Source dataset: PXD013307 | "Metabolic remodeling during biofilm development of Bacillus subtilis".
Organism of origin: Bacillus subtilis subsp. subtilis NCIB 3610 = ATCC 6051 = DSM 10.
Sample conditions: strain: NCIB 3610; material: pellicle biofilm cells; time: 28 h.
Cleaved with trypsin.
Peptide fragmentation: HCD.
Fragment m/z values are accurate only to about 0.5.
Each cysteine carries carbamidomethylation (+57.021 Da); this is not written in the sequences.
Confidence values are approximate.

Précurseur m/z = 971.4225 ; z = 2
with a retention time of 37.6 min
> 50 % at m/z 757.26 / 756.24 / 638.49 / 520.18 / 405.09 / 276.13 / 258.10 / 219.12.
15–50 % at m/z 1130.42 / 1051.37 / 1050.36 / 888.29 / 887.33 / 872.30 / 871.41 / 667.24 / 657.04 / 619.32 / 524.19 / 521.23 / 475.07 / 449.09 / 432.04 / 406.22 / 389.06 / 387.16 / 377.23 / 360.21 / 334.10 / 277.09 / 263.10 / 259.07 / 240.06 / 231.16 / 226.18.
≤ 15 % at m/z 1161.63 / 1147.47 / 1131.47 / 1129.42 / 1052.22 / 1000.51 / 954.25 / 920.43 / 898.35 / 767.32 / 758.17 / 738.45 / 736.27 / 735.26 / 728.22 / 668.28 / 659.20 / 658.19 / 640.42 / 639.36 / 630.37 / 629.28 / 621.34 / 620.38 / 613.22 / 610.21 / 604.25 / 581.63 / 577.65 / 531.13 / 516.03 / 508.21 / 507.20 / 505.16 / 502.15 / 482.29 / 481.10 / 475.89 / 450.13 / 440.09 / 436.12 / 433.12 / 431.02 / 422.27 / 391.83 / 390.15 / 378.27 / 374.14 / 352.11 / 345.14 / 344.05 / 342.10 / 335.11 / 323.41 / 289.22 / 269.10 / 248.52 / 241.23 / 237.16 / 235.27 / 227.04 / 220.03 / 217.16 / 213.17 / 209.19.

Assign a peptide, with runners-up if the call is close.
FAGEFDPQYMHVDEEK
Confidence: 0.99
Not ruled out: none

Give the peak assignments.
b2+: 219.12
b3-H2O+: 258.10
y2+ or b3+: 276.13
b4-H2O+: 387.16
b4+ or y3+: 405.09
y4-H2O+: 502.15
y4+: 520.18
y4+ isotope: 521.23
a5+: 524.19
y5+: 619.32
y5+ isotope: 620.38
y10++: 638.49
b6+: 667.24
b6+ isotope: 668.28
a7+: 736.27
y6+: 756.24
y6+ isotope: 757.26
y7+: 887.33
y8+: 1050.36